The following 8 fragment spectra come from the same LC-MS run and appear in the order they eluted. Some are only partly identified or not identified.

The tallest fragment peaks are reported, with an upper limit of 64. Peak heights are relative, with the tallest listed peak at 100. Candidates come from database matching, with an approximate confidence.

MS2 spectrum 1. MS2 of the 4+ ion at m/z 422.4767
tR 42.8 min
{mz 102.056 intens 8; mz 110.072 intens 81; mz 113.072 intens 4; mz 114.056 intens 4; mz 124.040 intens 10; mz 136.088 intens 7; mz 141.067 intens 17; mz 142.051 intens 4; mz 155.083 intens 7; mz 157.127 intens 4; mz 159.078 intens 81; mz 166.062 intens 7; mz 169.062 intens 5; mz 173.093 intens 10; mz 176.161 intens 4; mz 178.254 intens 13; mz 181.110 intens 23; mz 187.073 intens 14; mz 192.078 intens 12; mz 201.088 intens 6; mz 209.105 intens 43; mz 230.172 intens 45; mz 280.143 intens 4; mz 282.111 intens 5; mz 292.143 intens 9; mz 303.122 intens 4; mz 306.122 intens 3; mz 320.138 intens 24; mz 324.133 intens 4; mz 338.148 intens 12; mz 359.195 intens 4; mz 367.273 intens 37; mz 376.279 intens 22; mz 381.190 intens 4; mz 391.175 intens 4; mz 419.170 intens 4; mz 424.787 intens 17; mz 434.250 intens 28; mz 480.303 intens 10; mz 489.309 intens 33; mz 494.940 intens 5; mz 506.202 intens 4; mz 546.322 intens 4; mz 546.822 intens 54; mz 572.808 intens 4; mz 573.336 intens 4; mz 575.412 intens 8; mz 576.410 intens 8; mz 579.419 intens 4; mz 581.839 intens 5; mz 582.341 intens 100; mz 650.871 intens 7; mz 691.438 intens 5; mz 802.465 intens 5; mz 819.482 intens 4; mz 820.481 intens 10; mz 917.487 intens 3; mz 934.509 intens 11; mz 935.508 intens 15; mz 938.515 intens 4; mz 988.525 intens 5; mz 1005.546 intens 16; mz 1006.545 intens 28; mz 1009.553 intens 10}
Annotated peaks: 376.279 is y1 +K[TMT6plex], 367.273 is y2^2+ +K[TMT6plex], 424.787 is y3^2+ +D, 489.309 is y4^2+ +E, 546.822 is y5^2+ +D, 582.341 is y6^2+ +A, 650.871 is y7^2+ +H, 434.250 is y7^3+, 187.073 is b2 +DA, 480.303 is y4-H2O^2+, 573.336 is y6-H2O^2+, 169.062 is b2-H2O, 506.202 is b5-H2O, 159.078 is a2, 173.093 is internal AE-CO, 181.110 is internal AH-CO, 201.088 is internal AE, 209.105 is internal AH, 280.143 is internal AHA, 320.138 is internal EAH-H2O, 324.133 is internal HAD, 338.148 is internal EAH, 102.056 is immonium E, 110.072 is immonium H, 230.172 is cleaved tag
Proposed peptide: DAEAHADEDK[TMT6plex]K[TMT6plex]
Estimated confidence: 99%
Other candidates: none
Modifications: a TMT 6/10/11-plex tag on K10 and a TMT 6/10/11-plex tag on K11; Formula: C65[13C]8H117N17[15N]2O26; Matched intensity: 70%; Measured neutral mass: 1685.878 Da

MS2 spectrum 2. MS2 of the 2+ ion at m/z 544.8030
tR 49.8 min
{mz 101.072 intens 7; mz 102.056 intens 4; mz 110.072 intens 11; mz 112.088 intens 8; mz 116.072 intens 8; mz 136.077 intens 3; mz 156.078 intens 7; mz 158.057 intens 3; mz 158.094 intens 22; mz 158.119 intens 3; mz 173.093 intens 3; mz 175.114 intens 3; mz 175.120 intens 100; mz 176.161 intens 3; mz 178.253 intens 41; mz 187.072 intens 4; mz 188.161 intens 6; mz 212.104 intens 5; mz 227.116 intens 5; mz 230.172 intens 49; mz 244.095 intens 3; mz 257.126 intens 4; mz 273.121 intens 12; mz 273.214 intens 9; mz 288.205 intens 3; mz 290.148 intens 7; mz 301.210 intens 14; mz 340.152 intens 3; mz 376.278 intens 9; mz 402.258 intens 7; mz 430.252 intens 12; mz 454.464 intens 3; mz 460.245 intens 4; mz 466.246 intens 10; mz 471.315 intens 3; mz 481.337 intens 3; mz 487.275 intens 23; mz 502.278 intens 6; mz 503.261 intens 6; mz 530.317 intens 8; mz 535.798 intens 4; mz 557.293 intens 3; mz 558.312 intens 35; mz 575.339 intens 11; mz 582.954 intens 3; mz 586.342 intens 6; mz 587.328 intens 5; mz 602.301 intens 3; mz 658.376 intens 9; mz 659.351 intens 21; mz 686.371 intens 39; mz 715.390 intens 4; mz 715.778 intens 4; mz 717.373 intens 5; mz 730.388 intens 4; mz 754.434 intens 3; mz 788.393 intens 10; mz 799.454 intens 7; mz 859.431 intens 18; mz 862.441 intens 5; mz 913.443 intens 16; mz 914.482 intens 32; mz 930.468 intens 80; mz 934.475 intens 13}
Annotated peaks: 175.120 is y1 +R, 290.148 is y2 +D, 659.351 is y6, 788.393 is y7 +E, 301.210 is b1 +[TMT6plex]-A, 430.252 is b2 +E, 487.275 is b3 +G, 558.312 is b4 +A, 686.371 is b5 +Q, 799.454 is b6 +L, 914.482 is b7 +D, 158.094 is y1-NH3, 273.121 is y2-NH3, 273.214 is a1, 402.258 is a2, 530.317 is a4, 658.376 is a5, 535.798 is parent-H2O^2+, 187.072 is internal EG, 257.126 is internal GAQ, 101.072 is immonium Q, 102.056 is immonium E, 112.088 is immonium R-NH3, 230.172 is cleaved tag
Proposed peptide: [TMT6plex]-AEGAQLDR
Estimated confidence: 99%
Other candidates: none
Modifications: a TMT 6/10/11-plex tag on the N-terminus; Formula: C42[13C]4H78N13[15N]O16; Matched intensity: 57%; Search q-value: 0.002; Measured neutral mass: 1087.591 Da

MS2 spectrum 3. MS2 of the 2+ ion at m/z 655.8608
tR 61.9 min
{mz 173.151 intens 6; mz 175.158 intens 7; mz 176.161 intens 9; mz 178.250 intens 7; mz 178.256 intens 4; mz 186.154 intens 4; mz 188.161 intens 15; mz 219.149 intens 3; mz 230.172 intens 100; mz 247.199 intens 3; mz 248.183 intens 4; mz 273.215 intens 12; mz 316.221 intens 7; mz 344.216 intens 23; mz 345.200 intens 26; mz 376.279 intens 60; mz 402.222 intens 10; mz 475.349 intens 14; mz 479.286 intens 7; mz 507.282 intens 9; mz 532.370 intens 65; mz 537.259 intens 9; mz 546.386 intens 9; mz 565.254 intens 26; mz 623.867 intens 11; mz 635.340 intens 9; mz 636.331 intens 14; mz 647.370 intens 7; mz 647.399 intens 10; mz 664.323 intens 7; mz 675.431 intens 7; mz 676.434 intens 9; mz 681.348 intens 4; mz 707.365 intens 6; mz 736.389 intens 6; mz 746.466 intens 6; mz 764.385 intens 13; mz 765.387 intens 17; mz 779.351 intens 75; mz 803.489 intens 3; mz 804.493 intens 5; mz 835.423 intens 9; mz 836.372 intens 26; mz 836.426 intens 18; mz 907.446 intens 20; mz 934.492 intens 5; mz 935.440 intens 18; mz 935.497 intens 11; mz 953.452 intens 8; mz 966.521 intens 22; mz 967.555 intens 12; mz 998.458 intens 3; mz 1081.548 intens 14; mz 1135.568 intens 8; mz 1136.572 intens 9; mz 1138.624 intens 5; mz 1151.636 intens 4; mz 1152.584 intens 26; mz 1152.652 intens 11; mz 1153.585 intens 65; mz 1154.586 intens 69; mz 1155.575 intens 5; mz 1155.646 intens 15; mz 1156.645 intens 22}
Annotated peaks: 376.279 is y1 +K[TMT6plex], 475.349 is y2 +V, 532.370 is y3 +G, 647.399 is y4 +D, 746.466 is y5 +V, 966.521 is y7 +GM[Dioxidation], 345.200 is b1 +[TMT6plex]-D, 402.222 is b2 +G, 565.254 is b3 +M[Dioxidation], 664.323 is b4 +V, 779.351 is b5 +D, 836.372 is b6 +G, 935.440 is b7 +V, 537.259 is a3, 636.331 is a4, 907.446 is a7, 230.172 is cleaved tag
Proposed peptide: [TMT6plex]-DGM[Dioxidation]VDGVK[TMT6plex]
Estimated confidence: 90%
Other candidates: none
Modifications: a TMT 6/10/11-plex tag on the N-terminus, dioxidation on M3 and a TMT 6/10/11-plex tag on K8; Formula: C49[13C]8H97N11[15N]2O19S; Matched intensity: 48%; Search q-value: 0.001; Measured neutral mass: 1309.707 Da

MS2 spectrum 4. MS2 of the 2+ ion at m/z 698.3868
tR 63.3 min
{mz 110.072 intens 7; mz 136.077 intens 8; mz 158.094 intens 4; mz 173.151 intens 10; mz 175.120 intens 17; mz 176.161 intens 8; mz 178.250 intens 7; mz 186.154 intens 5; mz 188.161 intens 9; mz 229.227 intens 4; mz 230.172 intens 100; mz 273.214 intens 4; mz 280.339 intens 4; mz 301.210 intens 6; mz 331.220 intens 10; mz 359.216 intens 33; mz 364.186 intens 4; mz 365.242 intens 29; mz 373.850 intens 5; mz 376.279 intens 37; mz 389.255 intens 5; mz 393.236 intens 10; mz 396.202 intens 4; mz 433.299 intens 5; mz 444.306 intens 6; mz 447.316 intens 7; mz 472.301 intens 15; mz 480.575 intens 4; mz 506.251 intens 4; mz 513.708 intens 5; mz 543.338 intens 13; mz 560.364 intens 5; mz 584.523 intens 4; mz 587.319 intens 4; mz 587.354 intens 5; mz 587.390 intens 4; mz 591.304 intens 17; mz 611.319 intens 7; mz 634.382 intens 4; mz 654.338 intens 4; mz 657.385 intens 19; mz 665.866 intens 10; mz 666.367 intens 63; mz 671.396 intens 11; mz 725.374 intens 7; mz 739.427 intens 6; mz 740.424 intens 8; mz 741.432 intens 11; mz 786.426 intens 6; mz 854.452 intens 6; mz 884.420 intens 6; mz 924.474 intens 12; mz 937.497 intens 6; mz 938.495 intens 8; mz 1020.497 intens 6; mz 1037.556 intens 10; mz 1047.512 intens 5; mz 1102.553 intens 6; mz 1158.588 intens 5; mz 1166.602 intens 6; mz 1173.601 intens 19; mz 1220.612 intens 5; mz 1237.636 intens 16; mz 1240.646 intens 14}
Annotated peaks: 376.279 is y1 +K[TMT6plex], 654.338 is y3 +M[Dioxidation]D, 725.374 is y4 +A, 924.474 is y6 +AQ, 1037.556 is y7 +I, 359.216 is b1 +[TMT6plex]-E, 472.301 is b2 +I, 543.338 is b3 +A, 671.396 is b4 +Q, 1020.497 is b7 +AM[Dioxidation]D, 331.220 is a1, 444.306 is a2, 230.172 is cleaved tag
Proposed peptide: [TMT6plex]-EIAQAM[Dioxidation]DK[TMT6plex]
Estimated confidence: 90%
Other candidates: none
Modifications: a TMT 6/10/11-plex tag on the N-terminus, dioxidation on M6 and a TMT 6/10/11-plex tag on K8; Formula: C53[13C]8H104N12[15N]2O20S; Matched intensity: 37%; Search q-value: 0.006; Measured neutral mass: 1394.759 Da

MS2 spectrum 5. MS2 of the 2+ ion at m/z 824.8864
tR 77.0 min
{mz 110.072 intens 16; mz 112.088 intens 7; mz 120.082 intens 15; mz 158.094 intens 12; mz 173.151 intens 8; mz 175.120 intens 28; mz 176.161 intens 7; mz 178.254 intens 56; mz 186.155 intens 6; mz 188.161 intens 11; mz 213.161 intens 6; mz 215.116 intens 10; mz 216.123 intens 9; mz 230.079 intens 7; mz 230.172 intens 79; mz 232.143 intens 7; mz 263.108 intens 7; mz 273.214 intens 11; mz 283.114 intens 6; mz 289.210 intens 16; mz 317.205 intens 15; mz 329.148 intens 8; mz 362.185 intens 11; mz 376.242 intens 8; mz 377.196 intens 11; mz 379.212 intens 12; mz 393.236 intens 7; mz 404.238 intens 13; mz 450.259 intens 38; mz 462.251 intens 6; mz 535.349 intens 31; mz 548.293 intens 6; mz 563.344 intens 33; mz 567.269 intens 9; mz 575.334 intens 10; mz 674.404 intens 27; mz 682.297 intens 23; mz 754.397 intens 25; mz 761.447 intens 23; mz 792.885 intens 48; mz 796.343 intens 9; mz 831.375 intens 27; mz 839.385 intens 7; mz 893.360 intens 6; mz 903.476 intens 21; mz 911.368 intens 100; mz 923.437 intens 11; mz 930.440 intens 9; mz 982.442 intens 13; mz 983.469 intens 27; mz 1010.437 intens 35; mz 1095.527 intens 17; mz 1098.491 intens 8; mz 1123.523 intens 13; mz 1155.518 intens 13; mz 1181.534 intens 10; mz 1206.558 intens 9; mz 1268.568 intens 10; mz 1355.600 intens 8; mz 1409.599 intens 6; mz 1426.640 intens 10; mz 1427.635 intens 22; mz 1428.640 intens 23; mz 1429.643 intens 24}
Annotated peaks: 175.120 is y1 +R, 232.143 is y2 +G, 379.212 is y3 +F, 754.397 is y6 +VIM[Dioxidation], 983.469 is y8 +ND, 1098.491 is y9 +D, 317.205 is b1 +[TMT6plex]-S, 404.238 is b2 +S, 158.094 is y1-NH3, 215.116 is y2-NH3, 362.185 is y3-NH3, 1181.534 is y10-CH4SO, 1268.568 is y11-CH4SO, 831.375 is b6-CH4SO, 930.440 is b7-CH4SO, 1206.558 is b9-CH4SO, 289.210 is a1, 376.242 is a2, 792.885 is parent-CH4SO^2+, 112.088 is immonium R-NH3, 120.082 is immonium F, 230.172 is cleaved tag
Proposed peptide: [TMT6plex]-SSM[Oxidation]DNDVIM[Dioxidation]FGR
Estimated confidence: 85%
Other candidates: none
Modifications: a TMT 6/10/11-plex tag on the N-terminus, oxidation on M3 and dioxidation on M9; Formula: C64[13C]4H110N17[15N]O25S2; Matched intensity: 36%; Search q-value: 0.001; Measured neutral mass: 1647.758 Da

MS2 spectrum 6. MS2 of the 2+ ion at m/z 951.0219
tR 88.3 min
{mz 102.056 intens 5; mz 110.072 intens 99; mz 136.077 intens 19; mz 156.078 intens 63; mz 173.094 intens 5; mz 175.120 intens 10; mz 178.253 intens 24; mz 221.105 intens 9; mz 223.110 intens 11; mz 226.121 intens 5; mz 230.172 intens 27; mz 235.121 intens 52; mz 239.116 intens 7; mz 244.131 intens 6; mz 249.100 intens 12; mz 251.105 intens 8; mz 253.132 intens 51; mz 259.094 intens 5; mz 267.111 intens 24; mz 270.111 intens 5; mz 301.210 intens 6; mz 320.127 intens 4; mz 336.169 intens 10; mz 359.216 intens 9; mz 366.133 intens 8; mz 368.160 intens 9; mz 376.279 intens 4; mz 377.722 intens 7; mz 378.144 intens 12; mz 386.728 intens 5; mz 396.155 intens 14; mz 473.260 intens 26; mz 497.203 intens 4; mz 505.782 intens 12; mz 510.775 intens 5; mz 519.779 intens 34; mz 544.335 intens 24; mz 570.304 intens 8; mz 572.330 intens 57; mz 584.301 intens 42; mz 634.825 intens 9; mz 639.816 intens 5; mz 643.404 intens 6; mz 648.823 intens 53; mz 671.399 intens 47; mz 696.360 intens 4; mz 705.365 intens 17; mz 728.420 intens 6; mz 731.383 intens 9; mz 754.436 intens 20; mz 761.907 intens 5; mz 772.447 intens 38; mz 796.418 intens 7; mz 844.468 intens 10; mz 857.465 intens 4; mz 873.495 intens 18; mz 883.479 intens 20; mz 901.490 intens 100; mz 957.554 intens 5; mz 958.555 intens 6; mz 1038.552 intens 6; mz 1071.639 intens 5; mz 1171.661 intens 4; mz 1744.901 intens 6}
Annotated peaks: 175.120 is y1 +R, 301.210 is b1 +[TMT6plex]-A, 731.383 is b5, 844.468 is b6 +L, 957.554 is b7 +L, 102.056 is immonium E, 230.172 is cleaved tag
Proposed peptide: [TMT6plex]-AATEELLLAQQEAER
Estimated confidence: 40%
Other candidates: none
Measured neutral mass: 1900.029 Da

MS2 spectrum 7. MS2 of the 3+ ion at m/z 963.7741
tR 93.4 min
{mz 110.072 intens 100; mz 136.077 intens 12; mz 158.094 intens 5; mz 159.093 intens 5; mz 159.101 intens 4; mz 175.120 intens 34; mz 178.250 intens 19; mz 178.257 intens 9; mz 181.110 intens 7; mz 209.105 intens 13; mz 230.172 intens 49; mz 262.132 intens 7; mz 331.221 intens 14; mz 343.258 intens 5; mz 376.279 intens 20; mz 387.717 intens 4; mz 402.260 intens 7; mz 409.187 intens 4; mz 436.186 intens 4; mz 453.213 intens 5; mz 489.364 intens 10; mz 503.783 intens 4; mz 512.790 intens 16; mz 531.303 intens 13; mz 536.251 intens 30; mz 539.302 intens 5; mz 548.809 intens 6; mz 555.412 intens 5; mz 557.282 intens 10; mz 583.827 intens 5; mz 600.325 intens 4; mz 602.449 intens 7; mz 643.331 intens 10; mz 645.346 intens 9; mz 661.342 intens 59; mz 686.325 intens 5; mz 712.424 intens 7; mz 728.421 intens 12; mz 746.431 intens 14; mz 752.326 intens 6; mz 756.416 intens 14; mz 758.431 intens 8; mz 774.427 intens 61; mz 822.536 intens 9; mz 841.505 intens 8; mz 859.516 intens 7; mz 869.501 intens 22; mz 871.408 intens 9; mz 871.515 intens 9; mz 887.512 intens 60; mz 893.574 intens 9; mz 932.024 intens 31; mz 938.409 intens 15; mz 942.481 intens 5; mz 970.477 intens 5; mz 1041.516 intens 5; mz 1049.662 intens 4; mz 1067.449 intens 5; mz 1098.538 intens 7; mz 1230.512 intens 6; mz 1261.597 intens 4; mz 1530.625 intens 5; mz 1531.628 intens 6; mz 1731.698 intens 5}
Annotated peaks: nothing assigned
Proposed peptide: none found
Measured neutral mass: 2888.300 Da

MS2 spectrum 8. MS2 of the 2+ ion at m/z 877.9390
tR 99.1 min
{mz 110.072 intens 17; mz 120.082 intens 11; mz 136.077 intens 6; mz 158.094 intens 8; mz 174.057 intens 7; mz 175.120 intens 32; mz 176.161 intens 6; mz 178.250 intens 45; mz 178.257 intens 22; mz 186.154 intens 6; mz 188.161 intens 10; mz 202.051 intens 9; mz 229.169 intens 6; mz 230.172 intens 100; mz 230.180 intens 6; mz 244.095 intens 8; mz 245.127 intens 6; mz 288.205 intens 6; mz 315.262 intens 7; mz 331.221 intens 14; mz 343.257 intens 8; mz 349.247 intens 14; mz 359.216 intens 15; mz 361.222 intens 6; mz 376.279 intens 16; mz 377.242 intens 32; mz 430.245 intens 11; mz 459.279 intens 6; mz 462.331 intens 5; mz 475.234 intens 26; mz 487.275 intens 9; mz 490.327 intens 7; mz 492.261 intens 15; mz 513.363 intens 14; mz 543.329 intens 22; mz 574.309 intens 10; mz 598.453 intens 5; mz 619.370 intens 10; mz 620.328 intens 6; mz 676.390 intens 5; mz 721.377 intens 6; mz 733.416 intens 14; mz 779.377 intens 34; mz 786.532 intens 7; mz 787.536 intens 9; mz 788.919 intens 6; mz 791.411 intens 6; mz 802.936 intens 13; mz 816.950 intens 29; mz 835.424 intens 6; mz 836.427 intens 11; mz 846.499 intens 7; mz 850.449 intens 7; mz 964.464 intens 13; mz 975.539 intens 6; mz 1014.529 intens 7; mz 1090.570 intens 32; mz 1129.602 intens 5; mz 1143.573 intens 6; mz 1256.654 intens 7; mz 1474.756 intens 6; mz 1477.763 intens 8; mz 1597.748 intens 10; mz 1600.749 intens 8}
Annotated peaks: 175.120 is y1 +R, 492.261 is y3 +W[Dioxidation]V, 791.411 is y6 +LAD, 359.216 is b1 +[TMT6plex]-E, 487.275 is b2 +Q, 574.309 is b3 +S, 721.377 is b4 +F, 835.424 is b5 +N, 964.464 is b6 +E, 158.094 is y1-NH3, 475.234 is y3-NH3, 331.221 is a1, 459.279 is a2, 120.082 is immonium F, 230.172 is cleaved tag
Proposed peptide: [TMT6plex]-EQSFNELADW[Dioxidation]VR
Estimated confidence: 90%
Other candidates: none
Modifications: a TMT 6/10/11-plex tag on the N-terminus and dioxidation on W10; Formula: C74[13C]4H116N19[15N]O26; Matched intensity: 33%; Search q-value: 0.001; Measured neutral mass: 1753.863 Da

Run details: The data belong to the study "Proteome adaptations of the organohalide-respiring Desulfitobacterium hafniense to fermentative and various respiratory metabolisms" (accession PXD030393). Source organism: Desulfitobacterium hafniense DCB-2. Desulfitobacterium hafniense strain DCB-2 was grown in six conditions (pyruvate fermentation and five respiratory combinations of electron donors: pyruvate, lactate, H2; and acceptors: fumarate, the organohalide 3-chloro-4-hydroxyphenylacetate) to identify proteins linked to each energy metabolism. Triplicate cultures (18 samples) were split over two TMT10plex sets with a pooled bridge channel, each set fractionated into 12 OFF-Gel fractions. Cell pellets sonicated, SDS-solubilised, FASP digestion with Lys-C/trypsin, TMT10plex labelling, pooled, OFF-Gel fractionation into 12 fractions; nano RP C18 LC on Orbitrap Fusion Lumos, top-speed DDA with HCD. Experimental condition: strain: DCB-2; material: cells; extract: OFF-Gel peptide fraction; fraction: 01. Protease for the digest: trypsin. Fragment spectra were generated by HCD and measured on Orbitrap Fusion Lumos.